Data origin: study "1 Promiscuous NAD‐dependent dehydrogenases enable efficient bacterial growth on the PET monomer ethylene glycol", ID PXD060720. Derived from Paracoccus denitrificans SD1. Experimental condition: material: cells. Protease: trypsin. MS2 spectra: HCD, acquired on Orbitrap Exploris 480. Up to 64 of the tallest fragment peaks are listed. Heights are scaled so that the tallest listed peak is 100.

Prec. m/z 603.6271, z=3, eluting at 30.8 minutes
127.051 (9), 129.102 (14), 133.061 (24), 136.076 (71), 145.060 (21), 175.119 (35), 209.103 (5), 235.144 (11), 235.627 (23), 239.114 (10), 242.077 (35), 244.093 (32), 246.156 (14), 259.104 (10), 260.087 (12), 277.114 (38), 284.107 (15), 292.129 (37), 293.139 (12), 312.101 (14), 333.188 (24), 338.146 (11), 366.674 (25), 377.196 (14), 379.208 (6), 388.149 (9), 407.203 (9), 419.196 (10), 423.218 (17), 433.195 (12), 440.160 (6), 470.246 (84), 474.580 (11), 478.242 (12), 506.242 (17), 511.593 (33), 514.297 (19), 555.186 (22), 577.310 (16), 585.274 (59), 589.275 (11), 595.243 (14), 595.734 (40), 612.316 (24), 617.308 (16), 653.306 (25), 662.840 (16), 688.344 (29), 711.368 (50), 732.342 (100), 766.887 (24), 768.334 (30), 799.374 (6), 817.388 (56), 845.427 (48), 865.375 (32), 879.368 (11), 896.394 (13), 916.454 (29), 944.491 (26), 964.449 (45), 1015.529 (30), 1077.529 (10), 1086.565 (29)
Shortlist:
1. GSDQPTHAAVIFDHSAR | firm, 99%
Modifications: none; Monoisotopic mass: 1807.8602 Da; Precursor mass error: -0.4 ppm; Cleavages seen: 15 of 16; Protein: DNA polymerase I (polA, A1B356); Species: Paracoccus denitrificans; Measured neutral mass: 1807.859 Da; Residues whose order the peaks leave open: G1-S2
Fragment ions:
b2-H2O	127.051
b2	145.060
y1	175.119
int. HA	209.103
y4++	235.627
int. TH	239.114
b3-H2O	242.077
int. DQ	244.093
y2	246.156
b3	260.087
y5++	293.139
y3	333.188
y6++	366.674
int. HAAV	379.208
b4	388.149
int. PTHA	407.203
y7++	423.218
b9++	433.195
y4	470.246
int. PTHAA	478.242
int. PTHAAV	577.310
y5	585.274
y11++	612.316
y12++	662.840
y13++	711.368
y6	732.342
y14-NH3++	766.887
y7	845.427
b9	865.375
y8	944.491
b10	964.449
y9	1015.529
b11	1077.529
y10	1086.565